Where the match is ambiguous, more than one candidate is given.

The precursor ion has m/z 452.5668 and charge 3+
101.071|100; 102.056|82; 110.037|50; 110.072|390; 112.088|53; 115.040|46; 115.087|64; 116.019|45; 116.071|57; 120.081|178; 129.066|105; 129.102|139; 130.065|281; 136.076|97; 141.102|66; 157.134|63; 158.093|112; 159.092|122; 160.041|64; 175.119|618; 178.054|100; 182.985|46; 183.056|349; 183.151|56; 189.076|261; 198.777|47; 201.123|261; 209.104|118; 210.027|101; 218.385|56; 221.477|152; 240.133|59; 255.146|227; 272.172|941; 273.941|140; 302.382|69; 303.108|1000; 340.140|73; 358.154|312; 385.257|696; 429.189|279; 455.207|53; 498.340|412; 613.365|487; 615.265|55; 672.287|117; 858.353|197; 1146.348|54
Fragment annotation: 175.119 (y1), 272.172 (y2), 385.257 (y3), 498.340 (y4), 613.365 (y5), 358.154 (b3), 429.189 (b4), 615.265 (b5), 672.287 (b6), 858.353 (b8), 158.093 (y1-NH3), 255.146 (y2-NH3), 340.140 (b3-H2O), 101.071 (internal GA-CO), 129.066 (internal GA), 209.104 (internal HA), 110.072 (immonium H), 112.088 (immonium R-NH3), 136.076 (immonium Y), 159.092 (immonium W)
Likeliest peptide: GYHAWGADLLPR [very high]
Molecular formula: C63H90N18O16; Monoisotopic mass: 1354.6782 Da; Error: +0.3 ppm; Share of listed intensity explained: 58%; Cleavages seen: 9 of 11; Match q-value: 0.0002

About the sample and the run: Proteins were cut into peptides with trypsin. The instrument in this experiment was Orbitrap Fusion. Multiply charged fragments may be listed at their singly charged m/z, since the data were charge-deconvoluted.